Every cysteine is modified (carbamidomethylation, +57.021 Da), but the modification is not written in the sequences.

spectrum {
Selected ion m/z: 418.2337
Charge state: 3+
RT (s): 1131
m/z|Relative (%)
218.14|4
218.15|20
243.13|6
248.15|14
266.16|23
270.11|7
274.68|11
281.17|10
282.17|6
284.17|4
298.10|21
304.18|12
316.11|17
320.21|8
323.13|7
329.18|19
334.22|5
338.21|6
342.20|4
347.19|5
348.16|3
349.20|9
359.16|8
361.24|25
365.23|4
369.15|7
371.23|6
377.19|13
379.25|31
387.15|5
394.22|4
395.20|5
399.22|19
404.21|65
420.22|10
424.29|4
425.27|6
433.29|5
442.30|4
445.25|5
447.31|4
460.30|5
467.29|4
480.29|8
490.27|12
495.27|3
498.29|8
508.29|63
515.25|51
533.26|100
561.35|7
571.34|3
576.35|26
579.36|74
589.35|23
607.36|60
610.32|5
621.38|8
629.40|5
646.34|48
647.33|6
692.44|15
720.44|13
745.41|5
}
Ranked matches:
1. HKIEVIEGEAK | 99%
Modifications: none
Matched intensity: 75%
Backbone bonds with an ion: 8 of 10
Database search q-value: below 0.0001
Observed mass: 1251.679 Da
Assignments: 218.15 y2+, 347.19 y3+, 404.21 y4+, 533.26 y5+, 646.34 y6+, 745.41 y7+, 266.16 b2+, 379.25 b3+, 508.29 b4+, 607.36 b5+, 304.18 b5++, 720.44 b6+, 329.18 y3-H2O+, 515.25 y5-H2O+, 248.15 b2-H2O+, 361.24 b3-H2O+, 490.27 b4-H2O+, 589.35 b5-H2O+, 579.36 a5+, 692.44 a6+, 243.13 int. IE, 298.10 int. EGE-H2O, 316.11 int. EGE, 342.20 int. IEV, 371.23 int. KIE, 387.15 int. EGEA, 399.22 int. VIEG

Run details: Sample origin: Caulobacter vibrioides NA1000. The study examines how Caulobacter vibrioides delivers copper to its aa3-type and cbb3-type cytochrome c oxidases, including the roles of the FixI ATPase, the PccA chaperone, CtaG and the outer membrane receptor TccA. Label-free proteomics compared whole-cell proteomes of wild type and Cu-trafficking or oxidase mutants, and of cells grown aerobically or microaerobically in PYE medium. Digestion of the proteins employed trypsin. The measurements were made on timsTOF Pro.